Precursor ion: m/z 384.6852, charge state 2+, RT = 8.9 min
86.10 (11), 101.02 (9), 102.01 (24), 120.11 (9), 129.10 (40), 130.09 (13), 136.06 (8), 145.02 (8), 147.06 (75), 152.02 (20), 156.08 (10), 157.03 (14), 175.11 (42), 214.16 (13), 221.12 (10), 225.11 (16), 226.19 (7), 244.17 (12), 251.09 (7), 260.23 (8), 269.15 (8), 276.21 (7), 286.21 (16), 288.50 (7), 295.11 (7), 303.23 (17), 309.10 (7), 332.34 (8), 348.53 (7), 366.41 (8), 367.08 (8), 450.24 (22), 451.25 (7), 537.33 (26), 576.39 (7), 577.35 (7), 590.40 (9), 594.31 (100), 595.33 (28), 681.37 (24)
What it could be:
1. SSGSFQR (near certain, 99%)
Precursor error: -0.5 ppm | Cleavages seen: 5 of 6 | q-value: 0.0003 | Precursor neutral mass: 767.356 Da
Peak assignments:
86.10 11 ?
101.02 9 ?
102.01 24 ?
120.11 9 imm(F)
129.10 40 ?
130.09 13 ?
136.06 8 ?
145.02 8 ?
147.06 75 a2
152.02 20 ?
156.08 10 ?
157.03 14 b2-H2O
175.11 42 y1 or b2
214.16 13 b3-H2O
221.12 10 ?
225.11 16 ?
226.19 7 ?
244.17 12 ?
251.09 7 ?
260.23 8 ?
269.15 8 y4(2+)
276.21 7 ?
286.21 16 y2-NH3
288.50 7 ?
295.11 7 ?
303.23 17 y2
309.10 7 ?
332.34 8 ?
348.53 7 ?
366.41 8 ?
367.08 8 ?
450.24 22 y3
451.25 7 y3 iso1
537.33 26 y4
576.39 7 ?
577.35 7 ?
590.40 9 ?
594.31 100 y5
595.33 28 y5 iso1
681.37 24 y6

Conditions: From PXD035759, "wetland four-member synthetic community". Recorded for this sample: organism: Ruminiclostridium cellulolyticum + Desulfovibrio vulgaris + Methanospirillum hungatei + Methanosaeta concilii; strain: H10 + Hildenborough + JF-1 + GP6; material: cells (quad-culture cell pellet); medium: modified VM medium with 10 g/L cellulose. Proteins were cut into peptides with trypsin. Mass spectrometer: LTQ Orbitrap Elite. Fragmentation method: HCD. Fragment tolerance: 0.5 m/z.